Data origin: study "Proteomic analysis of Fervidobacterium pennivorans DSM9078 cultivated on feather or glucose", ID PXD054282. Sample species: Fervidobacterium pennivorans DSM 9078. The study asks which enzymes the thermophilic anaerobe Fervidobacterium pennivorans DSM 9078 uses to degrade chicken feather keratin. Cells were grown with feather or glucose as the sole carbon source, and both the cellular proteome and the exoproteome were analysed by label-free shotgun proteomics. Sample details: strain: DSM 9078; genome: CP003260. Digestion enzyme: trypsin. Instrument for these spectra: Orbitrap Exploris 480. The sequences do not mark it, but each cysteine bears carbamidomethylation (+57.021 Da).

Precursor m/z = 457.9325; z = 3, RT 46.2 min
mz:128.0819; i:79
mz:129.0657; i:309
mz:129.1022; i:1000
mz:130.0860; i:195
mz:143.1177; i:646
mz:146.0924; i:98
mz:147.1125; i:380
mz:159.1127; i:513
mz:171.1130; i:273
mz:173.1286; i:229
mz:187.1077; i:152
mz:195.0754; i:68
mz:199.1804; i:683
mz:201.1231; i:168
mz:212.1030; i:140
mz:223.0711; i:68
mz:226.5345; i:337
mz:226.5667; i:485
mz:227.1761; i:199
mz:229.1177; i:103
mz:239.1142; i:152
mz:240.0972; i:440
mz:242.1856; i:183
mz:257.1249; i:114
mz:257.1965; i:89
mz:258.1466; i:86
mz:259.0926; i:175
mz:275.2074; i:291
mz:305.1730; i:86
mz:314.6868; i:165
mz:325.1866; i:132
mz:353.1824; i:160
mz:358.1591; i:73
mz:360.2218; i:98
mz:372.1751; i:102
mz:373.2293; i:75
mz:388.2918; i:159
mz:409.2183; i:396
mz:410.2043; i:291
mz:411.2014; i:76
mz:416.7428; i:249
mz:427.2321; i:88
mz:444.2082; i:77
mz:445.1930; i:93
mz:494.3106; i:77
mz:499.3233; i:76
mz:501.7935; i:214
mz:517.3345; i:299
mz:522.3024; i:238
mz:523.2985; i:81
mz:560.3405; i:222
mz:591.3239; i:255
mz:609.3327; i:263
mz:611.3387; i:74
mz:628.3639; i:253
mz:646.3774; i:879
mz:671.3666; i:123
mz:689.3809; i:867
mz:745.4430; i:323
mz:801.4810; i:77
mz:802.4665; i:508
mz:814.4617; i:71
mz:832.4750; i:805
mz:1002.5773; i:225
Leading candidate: QQIGISVEELKK
Estimated probability: 99%
Mods: none; Molecular formula: C60H106N16O20; Monoisotopic mass: 1370.7769 Da; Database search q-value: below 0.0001; Protein's organism: Fervidobacterium pennivorans
Matched peaks:
y1+: 147.1125
y2+: 275.2074
y3+: 388.2918
y4+: 517.3345
y5+: 646.3774
y6+: 745.4430
y6++: 373.2293
y7+: 832.4750
y7++: 416.7428
y9+: 1002.5773
y9++: 501.7935
b2+: 257.1249
b4+: 427.2321
y1-H2O+: 129.1022
y1-NH3+: 130.0860
y2-H2O+: 257.1965
y4-H2O+: 499.3233
y5-H2O+: 628.3639
y5-H2O++: 314.6868
y7-H2O+: 814.4617
b2-H2O+: 239.1142
b2-NH3+: 240.0972
b3-NH3+: 353.1824
b4-H2O+: 409.2183
b4-NH3+: 410.2043
b5-H2O+: 522.3024
b6-H2O+: 609.3327
internal IG-CO: 143.1177
internal SV-CO: 159.1127
internal IG: 171.1130
internal IS-CO: 173.1286
internal SV: 187.1077
internal IS: 201.1231
internal VE: 229.1177
internal LK: 242.1856
internal GIS: 258.1466
internal EE: 259.0926
internal VEE: 358.1591
internal EEL: 372.1751
internal SVEE: 445.1930